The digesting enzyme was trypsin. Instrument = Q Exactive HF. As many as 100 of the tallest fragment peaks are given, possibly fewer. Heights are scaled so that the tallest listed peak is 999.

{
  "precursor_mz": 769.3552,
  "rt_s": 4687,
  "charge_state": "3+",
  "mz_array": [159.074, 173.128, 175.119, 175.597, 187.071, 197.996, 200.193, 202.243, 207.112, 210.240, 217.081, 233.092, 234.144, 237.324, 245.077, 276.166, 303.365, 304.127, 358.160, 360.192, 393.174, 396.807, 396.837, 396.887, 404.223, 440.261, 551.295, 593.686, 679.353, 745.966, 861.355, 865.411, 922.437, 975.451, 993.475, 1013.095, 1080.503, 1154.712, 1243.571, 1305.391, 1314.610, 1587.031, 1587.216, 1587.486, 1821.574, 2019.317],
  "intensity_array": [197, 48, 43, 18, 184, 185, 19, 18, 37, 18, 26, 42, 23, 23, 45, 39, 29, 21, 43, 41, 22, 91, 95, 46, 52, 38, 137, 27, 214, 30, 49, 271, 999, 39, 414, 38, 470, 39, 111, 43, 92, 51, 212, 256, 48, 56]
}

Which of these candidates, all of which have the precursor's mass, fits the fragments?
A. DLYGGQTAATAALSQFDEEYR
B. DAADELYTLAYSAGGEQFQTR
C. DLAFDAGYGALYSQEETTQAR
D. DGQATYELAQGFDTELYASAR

DAADELYTLAYSAGGEQFQTR, candidate B. Matched b and y ions: 1 for A, 12 for B, 1 for C and 2 for D.

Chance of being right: 0.99
Interpreted peaks:
a2	159.07
y1	175.12
b2	187.07
int(DE-CO)	217.08
int(DE)	245.08
y2	276.17
int(DEL)	358.16
int(AYSA)	393.17
y3	404.22
y4	551.30
y5	679.35
b8-H2O	861.36
y7	865.41
y8	922.44
y9-H2O	975.45
y9	993.48
y10	1080.50
y11	1243.57
y12	1314.61